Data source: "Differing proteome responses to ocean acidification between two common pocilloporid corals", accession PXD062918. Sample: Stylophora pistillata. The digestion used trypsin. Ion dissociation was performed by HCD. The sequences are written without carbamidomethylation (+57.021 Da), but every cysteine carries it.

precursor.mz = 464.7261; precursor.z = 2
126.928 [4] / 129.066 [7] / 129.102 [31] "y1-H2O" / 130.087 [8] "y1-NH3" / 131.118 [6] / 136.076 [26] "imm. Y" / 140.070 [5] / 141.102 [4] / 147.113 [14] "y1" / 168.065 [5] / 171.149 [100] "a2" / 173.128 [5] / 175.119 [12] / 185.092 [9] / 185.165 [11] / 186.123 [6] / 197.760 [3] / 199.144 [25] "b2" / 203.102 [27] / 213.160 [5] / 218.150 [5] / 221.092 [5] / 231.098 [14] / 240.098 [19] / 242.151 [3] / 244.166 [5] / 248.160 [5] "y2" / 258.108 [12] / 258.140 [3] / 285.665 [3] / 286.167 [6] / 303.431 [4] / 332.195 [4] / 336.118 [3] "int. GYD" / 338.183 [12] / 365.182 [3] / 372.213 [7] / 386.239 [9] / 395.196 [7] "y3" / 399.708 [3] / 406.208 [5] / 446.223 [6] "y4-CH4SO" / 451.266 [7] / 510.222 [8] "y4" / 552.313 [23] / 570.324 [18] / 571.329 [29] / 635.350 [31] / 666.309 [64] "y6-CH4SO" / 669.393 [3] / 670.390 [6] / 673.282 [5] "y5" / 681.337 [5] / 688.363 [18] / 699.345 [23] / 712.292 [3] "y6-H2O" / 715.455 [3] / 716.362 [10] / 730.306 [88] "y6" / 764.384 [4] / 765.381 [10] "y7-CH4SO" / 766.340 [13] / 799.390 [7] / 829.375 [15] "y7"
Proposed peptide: VVGYDM[+15.9949]TK
Confidence: 0.99
Formula: C40H65N9O14S; Monoisotopic mass: 927.4372 Da; Protein's organism: Stylophora pistillata; Observed mass: 927.438 Da; Residues the ladder does not order: none